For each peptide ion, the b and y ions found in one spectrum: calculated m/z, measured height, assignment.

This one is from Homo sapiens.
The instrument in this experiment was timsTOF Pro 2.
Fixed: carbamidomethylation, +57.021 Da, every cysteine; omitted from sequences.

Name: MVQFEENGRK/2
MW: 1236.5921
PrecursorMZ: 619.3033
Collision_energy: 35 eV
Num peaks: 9
231.116 17 b2
359.175 41 b3
360.235 39 y3
474.278 35 y4
603.321 20 y5
732.363 78 y6
879.432 65 y7
1007.490 100 y8
1106.559 45 y9

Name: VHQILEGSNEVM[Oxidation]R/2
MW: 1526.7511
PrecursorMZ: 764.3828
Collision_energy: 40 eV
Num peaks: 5
365.193 84 b3
478.277 100 b4
808.362 41 y7
937.404 94 y8
1050.488 54 y9

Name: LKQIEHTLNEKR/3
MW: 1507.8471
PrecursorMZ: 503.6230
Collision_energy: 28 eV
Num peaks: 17
242.186 53 b2
303.214 45 y2
370.245 39 b3
380.719 43 y6^2
482.285 49 b8^2
513.770 55 y8^2
546.299 49 y4
570.312 100 y9^2
603.828 59 b10^2
634.341 48 y10^2
659.383 35 y5
667.875 61 b11^2
698.389 48 y11^2
749.430 41 b6
760.431 47 y6
897.490 33 y7
1026.533 15 y8